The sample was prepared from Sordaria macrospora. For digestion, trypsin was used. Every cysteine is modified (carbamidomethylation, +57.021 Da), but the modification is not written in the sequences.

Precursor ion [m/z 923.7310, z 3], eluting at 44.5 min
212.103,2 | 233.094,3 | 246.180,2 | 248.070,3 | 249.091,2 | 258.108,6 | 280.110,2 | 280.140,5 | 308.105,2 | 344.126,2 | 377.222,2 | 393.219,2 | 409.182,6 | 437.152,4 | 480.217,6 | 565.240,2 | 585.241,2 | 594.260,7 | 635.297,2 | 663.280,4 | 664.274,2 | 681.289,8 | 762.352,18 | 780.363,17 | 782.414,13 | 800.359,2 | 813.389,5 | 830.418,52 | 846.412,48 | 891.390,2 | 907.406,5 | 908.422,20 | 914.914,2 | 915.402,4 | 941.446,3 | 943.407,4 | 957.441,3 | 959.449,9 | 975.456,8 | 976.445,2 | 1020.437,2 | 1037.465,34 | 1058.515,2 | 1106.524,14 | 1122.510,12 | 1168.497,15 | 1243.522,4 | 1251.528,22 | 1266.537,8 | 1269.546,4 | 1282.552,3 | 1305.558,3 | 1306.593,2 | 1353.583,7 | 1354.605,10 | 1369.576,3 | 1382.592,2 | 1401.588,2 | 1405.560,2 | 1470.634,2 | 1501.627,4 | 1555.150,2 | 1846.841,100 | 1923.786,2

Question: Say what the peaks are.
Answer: 246.18 is y2 +VK | 377.22 is y3 +M | 830.42 is y7 | 959.45 is y8 +E | 1106.52 is y9 +F | 1266.54 is y10 +C | 1353.58 is y11 +S | 280.14 is b3 +AAH | 409.18 is b4 +E | 480.22 is b5 +A | 594.26 is b6 +N | 681.29 is b7 +S | 780.36 is b8 +V | 908.42 is b9 +Q | 1037.47 is b10 +E | 1168.50 is b11 +M | 1269.55 is b12 +T | 813.39 is y7-NH3 | 941.45 is y8-H2O | 1305.56 is y22-NH3(2+) | 663.28 is b7-H2O | 664.27 is b7-NH3 | 762.35 is b8-H2O | 891.39 is b9-NH3 | 1020.44 is b10-NH3 | 1251.53 is b12-H2O | 212.10 is int PN | 233.09 is int MT | 248.07 is int SC | 249.09 is int TM(ox) | 258.11 is int QE | 280.11 is int CF-CO | 308.11 is int CF | 585.24 is int PNNQM

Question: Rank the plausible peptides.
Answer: AAHEANSVQEMTM(ox)SCFEPNNQMVK [85%]; alternatively AAHEANSVQEMTMSCFEPNNQM(ox)VK [15%]
Positional isomers that this scan does not fully resolve.

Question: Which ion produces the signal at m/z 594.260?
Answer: mz=594.260; ion=b6; description=the first 6 residues (AAHEAN), charge 1+

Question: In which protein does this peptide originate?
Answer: Tubulin alpha chain (SMACR_08161, A0A8S8ZBB6), residues 190 to 213.